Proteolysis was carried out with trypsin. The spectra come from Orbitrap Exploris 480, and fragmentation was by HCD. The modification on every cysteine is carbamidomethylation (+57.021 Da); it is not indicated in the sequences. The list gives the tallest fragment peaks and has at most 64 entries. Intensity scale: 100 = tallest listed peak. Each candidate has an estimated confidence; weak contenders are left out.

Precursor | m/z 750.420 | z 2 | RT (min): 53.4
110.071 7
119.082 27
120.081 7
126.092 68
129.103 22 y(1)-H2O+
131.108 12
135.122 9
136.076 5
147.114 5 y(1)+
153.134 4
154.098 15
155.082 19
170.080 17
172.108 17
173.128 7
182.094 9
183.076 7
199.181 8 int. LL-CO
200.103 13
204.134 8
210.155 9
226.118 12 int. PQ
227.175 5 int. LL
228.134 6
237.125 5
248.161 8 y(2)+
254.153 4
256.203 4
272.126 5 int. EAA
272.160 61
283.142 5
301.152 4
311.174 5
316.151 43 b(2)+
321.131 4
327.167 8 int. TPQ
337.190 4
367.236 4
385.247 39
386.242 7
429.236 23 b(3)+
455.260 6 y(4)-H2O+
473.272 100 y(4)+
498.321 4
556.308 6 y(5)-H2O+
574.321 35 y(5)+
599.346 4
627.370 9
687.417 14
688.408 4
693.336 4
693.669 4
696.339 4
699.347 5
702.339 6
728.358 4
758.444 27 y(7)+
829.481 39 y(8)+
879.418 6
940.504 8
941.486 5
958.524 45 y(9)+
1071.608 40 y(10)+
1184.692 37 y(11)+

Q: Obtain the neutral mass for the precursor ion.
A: 1498.825 Da, obtained as 2 × (m/z − 1.00728).

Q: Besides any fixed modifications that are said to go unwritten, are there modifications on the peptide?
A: Yes, the peptide carries malonylation on K2.

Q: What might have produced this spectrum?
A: {"TK[+86.0004]LLEAAITPQTK": 0.99}